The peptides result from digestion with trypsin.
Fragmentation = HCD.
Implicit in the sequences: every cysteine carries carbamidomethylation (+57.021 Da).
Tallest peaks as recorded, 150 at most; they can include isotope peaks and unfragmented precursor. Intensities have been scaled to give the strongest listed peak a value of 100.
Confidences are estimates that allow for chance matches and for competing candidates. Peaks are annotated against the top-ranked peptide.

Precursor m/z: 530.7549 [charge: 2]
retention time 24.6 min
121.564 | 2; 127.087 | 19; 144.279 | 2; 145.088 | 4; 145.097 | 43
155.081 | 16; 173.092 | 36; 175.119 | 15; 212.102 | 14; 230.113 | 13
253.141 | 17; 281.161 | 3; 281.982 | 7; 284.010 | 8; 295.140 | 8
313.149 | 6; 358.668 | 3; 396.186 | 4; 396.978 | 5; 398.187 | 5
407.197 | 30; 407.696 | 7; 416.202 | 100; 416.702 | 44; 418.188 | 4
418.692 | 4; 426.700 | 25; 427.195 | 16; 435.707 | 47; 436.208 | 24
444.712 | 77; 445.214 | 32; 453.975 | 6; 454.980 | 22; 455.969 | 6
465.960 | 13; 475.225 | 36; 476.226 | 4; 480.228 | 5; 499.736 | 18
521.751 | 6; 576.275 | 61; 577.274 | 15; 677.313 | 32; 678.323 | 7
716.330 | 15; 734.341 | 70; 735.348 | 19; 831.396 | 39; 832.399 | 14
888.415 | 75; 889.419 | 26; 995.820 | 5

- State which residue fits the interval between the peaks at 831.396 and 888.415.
  The separation is 57.019, consistent with glycine (G) at residue mass 57.021.

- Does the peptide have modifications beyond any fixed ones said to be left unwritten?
  No modifications to list.

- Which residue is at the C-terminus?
  Arginine, i.e. R.

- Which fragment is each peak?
  175.12: y1 +R
475.23: y4 +GQD
576.28: y5 +T
677.31: y6 +T
734.34: y7 +G
831.40: y8 +P
416.20: y8 2+
888.42: y9 +G
444.71: y9 2+
480.23: y10 2+ +A
173.09: b2 +TA
230.11: b3 +G
716.33: y7-H2O
358.67: y7-H2O 2+
407.20: y8-H2O 2+
435.71: y9-H2O 2+
155.08: b2-H2O
212.10: b3-H2O
145.10: a2
521.75: prec-H2O 2+
313.15: internal GPGT
407.70: y8-H2O 2+ isotope
416.70: y8 2+ isotope
436.21: y9-H2O 2+ isotope
445.21: y9 2+ isotope
476.23: y4 isotope
577.27: y5 isotope
735.35: y7 isotope
832.40: y8 isotope
889.42: y9 isotope

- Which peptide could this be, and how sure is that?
  - TAGPGTTGQDR - 0.99